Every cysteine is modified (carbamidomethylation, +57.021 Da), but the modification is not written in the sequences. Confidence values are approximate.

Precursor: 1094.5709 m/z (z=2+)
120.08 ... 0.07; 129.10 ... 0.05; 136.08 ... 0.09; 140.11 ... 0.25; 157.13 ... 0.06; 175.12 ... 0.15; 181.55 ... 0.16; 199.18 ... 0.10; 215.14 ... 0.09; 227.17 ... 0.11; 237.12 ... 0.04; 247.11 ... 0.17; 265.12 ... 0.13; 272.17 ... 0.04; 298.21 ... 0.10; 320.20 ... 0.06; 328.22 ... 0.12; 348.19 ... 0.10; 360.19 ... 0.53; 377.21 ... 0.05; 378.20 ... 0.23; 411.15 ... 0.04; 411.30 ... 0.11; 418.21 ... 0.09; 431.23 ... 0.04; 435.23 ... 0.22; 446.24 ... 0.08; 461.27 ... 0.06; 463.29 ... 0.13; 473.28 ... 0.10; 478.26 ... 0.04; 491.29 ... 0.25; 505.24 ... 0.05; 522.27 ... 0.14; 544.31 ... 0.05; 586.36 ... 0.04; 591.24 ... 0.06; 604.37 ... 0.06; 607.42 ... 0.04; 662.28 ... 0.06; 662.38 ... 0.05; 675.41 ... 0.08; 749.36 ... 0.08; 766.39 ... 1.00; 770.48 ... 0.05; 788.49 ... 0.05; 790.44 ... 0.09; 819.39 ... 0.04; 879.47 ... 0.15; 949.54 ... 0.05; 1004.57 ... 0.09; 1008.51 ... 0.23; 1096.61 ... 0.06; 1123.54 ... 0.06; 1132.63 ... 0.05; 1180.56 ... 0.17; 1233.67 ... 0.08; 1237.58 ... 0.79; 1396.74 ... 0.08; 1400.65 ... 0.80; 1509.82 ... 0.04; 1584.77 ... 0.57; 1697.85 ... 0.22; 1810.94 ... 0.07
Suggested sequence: YTILIK(prop)YGGDEIPFSPYR - 0.90
Calculated monoisotopic mass: 2187.1252 Da
Cleavages seen: 14 of 17
Protein's organism: Homo sapiens
Precursor neutral mass: 2187.127 Da
Order not shown by the fragments: Y1-T2, P13-F14, P16-Y17
Annotated peaks: imm(F) = 120.08, imm(Y) = 136.08, y(1)+ = 175.12, internal IL-CO = 199.18, internal TI = 215.14, internal IL = 227.17, a(2)+ = 237.12, b(2)-H2O+ = 247.11, b(2)+ = 265.12, internal IK(prop) = 298.21, internal K(prop)Y-CO = 320.20, internal TIL = 328.22, internal K(prop)Y = 348.19, b(3)-H2O+ = 360.19, b(3)+ = 378.20, internal LIK(prop) = 411.30, y(3)-NH3+ = 418.21, y(3)+ = 435.23, internal IK(prop)Y = 461.27, a(4)+ = 463.29, b(4)-H2O+ = 473.28, b(4)+ = 491.29, y(4)-NH3+ = 505.24, y(4)+ = 522.27, b(5)-H2O+ = 586.36, b(5)+ = 604.37, y(6)-NH3+ = 749.36, y(6)+ = 766.39, b(6)-H2O+ = 770.48, b(6)+ = 788.49, y(7)+ = 879.47, y(8)+ = 1008.51, y(9)+ = 1123.54, y(10)+ = 1180.56, y(11)+ = 1237.58, y(12)+ = 1400.65, y(13)+ = 1584.77, y(14)+ = 1697.85, y(15)+ = 1810.94

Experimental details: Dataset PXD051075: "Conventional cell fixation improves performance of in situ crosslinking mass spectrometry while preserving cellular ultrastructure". The study's record names Escherichia coli and Homo sapiens. Conditions of this sample: strain: A549; material: cells; treatment: 4% formaldehyde fixation; dose: 1 mM labeling reagent; time: 30 min labeling; medium: Ham's F-12K with 10% FBS. Proteins were proteolysed with trypsin. Fragmentation: HCD; instrument: Orbitrap Eclipse.